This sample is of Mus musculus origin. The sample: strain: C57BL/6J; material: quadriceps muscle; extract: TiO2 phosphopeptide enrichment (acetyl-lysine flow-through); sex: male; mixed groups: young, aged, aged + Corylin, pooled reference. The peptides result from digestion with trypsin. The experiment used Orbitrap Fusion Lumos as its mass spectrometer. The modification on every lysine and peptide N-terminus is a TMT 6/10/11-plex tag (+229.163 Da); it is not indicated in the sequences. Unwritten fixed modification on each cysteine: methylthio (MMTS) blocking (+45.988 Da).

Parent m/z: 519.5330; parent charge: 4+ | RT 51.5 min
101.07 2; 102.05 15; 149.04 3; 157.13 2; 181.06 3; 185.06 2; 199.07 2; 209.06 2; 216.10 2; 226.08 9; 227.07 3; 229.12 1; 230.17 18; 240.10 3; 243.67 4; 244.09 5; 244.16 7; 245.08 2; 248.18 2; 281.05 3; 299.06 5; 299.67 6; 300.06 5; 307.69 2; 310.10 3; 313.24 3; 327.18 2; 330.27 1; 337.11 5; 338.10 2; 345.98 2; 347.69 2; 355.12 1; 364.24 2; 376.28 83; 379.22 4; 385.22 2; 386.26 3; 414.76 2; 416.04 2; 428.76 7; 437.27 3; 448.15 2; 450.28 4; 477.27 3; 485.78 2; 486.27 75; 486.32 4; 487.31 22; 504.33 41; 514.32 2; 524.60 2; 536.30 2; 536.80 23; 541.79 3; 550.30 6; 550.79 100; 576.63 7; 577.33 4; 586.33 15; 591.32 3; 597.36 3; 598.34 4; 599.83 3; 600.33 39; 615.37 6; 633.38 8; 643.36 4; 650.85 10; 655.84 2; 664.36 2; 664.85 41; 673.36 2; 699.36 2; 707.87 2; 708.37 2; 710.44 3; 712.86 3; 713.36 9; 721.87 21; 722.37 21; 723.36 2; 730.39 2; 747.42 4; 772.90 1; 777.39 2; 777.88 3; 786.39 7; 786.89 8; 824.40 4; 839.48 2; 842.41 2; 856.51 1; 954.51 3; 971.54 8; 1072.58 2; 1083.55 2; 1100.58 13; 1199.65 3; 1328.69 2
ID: VRELEN[Deamidated]EVENEQK
Estimated confidence: secure
Mods: deamidation on N6
Calculated mass: 2074.0948 Da
Precursor error: +3.9 ppm
Explained intensity: 77%
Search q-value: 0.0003
Protein: Myosin-4 (Myh4, Q5SX39)
Organism: Mus musculus
Observed mass: 2074.103 Da
Interpreted peaks: 376.28 -> y(1) +K; 504.33 -> y(2) +Q; 633.38 -> y(3) +E; 747.42 -> y(4) +N; 307.69 -> b(3)++ +VRE; 364.24 -> b(4)++ +L; 856.51 -> b(5) +E; 428.76 -> b(5)++; 971.54 -> b(6) +N[Deamidated]; 486.27 -> b(6)++; 1100.58 -> b(7) +E; 550.79 -> b(7)++; 1199.65 -> b(8) +V; 600.33 -> b(8)++; 1328.69 -> b(9) +E; 664.85 -> b(9)++; 721.87 -> b(10)++ +N; 786.39 -> b(11)++ +E; 486.32 -> y(2)-H2O; 487.31 -> y(2)-NH3; 244.16 -> y(2)-NH3++; 615.37 -> y(3)-H2O; 730.39 -> y(4)-NH3; 597.36 -> b(3)-NH3; 710.44 -> b(4)-NH3; 839.48 -> b(5)-NH3; 954.51 -> b(6)-NH3; 477.27 -> b(6)-H2O++; 1083.55 -> b(7)-NH3; 541.79 -> b(7)-H2O++; 591.32 -> b(8)-H2O++; 655.84 -> b(9)-H2O++; 712.86 -> b(10)-H2O++; 713.36 -> b(10)-NH3++; 777.39 -> b(11)-H2O++; 777.88 -> b(11)-NH3++; 1072.58 -> a(7); 216.10 -> EN-CO internal; 226.08 -> EN-H2O internal; 227.07 -> EN[Deamidated]-H2O internal; 229.12 -> EV internal; 244.09 -> EN internal; 245.08 -> EN[Deamidated] internal; 101.07 -> imm(Q); 102.05 -> imm(E); 230.17 -> tag ion; 722.37 -> b(10)++ M+1; 786.89 -> b(11)++ M+1